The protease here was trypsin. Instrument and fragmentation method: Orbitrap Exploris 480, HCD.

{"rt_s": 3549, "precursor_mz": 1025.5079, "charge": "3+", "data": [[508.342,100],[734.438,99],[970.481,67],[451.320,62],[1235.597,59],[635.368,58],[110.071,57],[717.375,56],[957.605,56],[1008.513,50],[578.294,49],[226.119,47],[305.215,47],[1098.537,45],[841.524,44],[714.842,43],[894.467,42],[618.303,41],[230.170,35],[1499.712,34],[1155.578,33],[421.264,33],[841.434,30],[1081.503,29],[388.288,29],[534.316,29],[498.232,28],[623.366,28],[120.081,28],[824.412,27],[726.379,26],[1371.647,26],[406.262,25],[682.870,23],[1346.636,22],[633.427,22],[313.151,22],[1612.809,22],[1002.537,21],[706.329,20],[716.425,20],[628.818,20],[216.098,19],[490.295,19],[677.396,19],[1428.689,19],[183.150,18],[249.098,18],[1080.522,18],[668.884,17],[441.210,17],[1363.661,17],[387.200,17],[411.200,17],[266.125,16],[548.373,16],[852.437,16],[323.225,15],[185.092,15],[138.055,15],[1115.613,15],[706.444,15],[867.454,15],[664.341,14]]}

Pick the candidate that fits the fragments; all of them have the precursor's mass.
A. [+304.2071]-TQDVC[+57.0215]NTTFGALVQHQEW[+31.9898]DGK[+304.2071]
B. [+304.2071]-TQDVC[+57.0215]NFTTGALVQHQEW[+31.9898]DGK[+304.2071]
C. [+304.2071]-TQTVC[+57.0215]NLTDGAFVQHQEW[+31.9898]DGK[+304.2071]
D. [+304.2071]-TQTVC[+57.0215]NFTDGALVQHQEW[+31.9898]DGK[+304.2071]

It's D: [+304.2071]-TQTVC[+57.0215]NFTDGALVQHQEW[+31.9898]DGK[+304.2071]. Tally of matched b and y ions: 16 for A, 16 for B, 16 for C and 20 for D.

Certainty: 90%
Peak labels: {"451.320": "y1", "508.342": "y2", "623.366": "y3", "841.434": "y4", "970.481": "y5", "1098.537": "y6", "1235.597": "y7", "618.303": "y7 2+", "1363.661": "y8", "852.437": "y12 2+", "406.262": "b1", "534.316": "b2", "635.368": "b3", "734.438": "b4", "894.467": "b5", "1008.513": "b6", "1155.578": "b7", "1371.647": "b9", "1499.712": "b11", "1612.809": "b12", "824.412": "y4-NH3", "1080.522": "y6-H2O", "1081.503": "y6-NH3", "1346.636": "y8-NH3", "716.425": "b4-H2O", "706.444": "a4", "266.125": "internal QH", "110.071": "immonium H", "120.081": "immonium F", "305.215": "whole tag"}